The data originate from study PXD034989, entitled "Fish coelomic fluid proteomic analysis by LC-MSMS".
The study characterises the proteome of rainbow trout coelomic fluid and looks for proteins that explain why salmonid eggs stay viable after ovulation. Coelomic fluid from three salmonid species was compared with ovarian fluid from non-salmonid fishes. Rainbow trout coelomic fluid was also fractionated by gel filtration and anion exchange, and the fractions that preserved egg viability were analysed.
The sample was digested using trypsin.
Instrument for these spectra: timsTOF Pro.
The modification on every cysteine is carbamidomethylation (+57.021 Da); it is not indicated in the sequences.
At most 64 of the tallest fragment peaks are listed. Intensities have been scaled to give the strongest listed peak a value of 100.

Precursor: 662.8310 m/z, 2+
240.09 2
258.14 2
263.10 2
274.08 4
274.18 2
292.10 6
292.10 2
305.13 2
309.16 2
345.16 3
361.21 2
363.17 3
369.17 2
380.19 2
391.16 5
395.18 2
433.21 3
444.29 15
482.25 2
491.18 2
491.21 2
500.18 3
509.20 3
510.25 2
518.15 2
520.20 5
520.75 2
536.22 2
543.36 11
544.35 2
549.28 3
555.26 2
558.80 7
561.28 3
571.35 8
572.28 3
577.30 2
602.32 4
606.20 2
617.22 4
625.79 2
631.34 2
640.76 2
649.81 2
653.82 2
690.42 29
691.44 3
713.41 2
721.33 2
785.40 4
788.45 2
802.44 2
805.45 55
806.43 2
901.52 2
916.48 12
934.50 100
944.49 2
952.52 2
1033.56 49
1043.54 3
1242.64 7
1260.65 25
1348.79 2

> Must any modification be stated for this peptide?
Yes, record oxidation on M3.

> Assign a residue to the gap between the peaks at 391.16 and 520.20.
A residue mass of 129.04, that of glutamate (E), matches the observed gap of 129.04.

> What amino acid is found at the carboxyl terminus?
Arginine, written R.

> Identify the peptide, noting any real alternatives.
GSM[Oxidation]VEDFVAVVR
Reliability: secure, 99%

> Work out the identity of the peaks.
  263.10 DF internal
  274.08 b3-H2O
  274.18 y2
  292.10 b3
  363.17 a4
  391.16 b4
  433.21 DFVA internal
  444.29 y4
  491.18 M[Oxidation]VED internal
  491.21 VEDF internal
  520.20 b5
  543.36 y5
  617.22 b6-H2O
  653.82 precursor-H2O^2
  690.42 y6
  805.45 y7
  916.48 y8-H2O
  934.50 y8
  1033.56 y9

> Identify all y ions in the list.
y2, y4, y5, y6, y7, y8 and y9.